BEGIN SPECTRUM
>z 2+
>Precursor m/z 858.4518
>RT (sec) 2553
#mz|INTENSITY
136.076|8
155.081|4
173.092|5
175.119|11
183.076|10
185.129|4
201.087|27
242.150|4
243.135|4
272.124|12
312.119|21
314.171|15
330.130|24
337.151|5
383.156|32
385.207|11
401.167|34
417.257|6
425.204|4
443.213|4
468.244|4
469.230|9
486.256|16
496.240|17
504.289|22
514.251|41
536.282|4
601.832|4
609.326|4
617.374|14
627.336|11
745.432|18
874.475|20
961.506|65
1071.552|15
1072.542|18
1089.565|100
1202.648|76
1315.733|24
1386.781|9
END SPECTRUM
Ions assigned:
175.119 y(1) +R
417.257 y(2) +K[+114.0429]
504.289 y(3) +S
617.374 y(4) +L
745.432 y(5) +Q
874.475 y(6) +E
961.506 y(7) +S
1089.565 y(8) +Q
1202.648 y(9) +I
601.832 y(9)++
1315.733 y(10) +L
1386.781 y(11) +A
201.087 b(2) +EA
330.130 b(3) +E
401.167 b(4) +A
514.251 b(5) +L
627.336 b(6) +I
1071.552 y(8)-H2O
1072.542 y(8)-NH3
536.282 y(8)-H2O++
183.076 b(2)-H2O
312.119 b(3)-H2O
383.156 b(4)-H2O
496.240 b(5)-H2O
609.326 b(6)-H2O
173.092 a(2)
486.256 a(5)
185.129 int. AL
242.150 int. IQ
272.124 int. AEA
314.171 int. EAL
385.207 int. AEAL
Hits:
1. EAEALIQSEQLSK[+114.0429]R [99%]
Elemental formula: C71H122N22O27
Calculated mass: 1714.8850 Da
Error: +2.4 ppm
Matched intensity: 94%
Cleavages seen: 12 of 13
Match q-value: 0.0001
Neutral mass: 1714.889 Da

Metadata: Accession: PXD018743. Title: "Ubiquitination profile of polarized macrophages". This sample is of Mus musculus origin. The proteins underwent trypsin digestion. The spectra come from Q Exactive, and fragmentation was by HCD.